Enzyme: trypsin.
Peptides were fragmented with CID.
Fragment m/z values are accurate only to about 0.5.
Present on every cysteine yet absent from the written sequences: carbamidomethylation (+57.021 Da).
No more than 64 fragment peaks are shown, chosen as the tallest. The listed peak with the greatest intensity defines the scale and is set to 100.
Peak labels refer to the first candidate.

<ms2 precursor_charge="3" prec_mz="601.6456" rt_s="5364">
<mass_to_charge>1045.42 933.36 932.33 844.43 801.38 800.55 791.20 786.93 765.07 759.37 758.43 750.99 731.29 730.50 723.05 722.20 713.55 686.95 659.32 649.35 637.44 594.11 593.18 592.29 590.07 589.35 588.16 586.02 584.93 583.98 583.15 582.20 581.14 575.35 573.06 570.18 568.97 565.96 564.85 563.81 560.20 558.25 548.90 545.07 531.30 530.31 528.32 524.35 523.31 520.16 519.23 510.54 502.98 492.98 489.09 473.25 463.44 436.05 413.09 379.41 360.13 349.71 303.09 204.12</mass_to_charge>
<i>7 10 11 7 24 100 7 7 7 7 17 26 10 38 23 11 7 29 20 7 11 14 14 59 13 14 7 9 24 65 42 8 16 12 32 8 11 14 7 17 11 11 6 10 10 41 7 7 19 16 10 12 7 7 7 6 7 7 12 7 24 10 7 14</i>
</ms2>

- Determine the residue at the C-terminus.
  K, lysine.

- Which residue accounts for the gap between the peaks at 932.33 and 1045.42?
  The step is 113.09; leucine or isoleucine (L/I) has residue mass 113.08 and matches it.

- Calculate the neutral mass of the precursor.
  It comes to 1801.915 Da, via (m/z − 1.00728) × 3.

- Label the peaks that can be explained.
    204.12 y2 +GK
  303.09 y3 +V
  360.13 y4 +G
  473.25 y5 +L
  530.31 y6 +G
  659.32 y7 +E
  758.43 y8 +V
  492.98 y10^2 +LL
  528.32 y11^2 +A
  686.95 y14^2 +GEM
  730.50 y15^2 +S
  932.33 b9
  1045.42 b10 +L
  523.31 b10^2
  573.06 b11^2 +V
  637.44 b12^2 +E
  750.99 b15^2 +GLG
  800.55 b16^2 +V
  649.35 y13-18^2
  413.09 b4-18
  563.81 b11-18^2
  713.55 b14-18^2
  531.30 y6 M+1
  759.37 y8 M+1

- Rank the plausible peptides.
    EDVSGEMALLVEGLGVGK | 99%

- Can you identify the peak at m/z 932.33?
  m/z 932.33 corresponds to b9, i.e. the first 9 residues (EDVSGEMAL), charge 1+.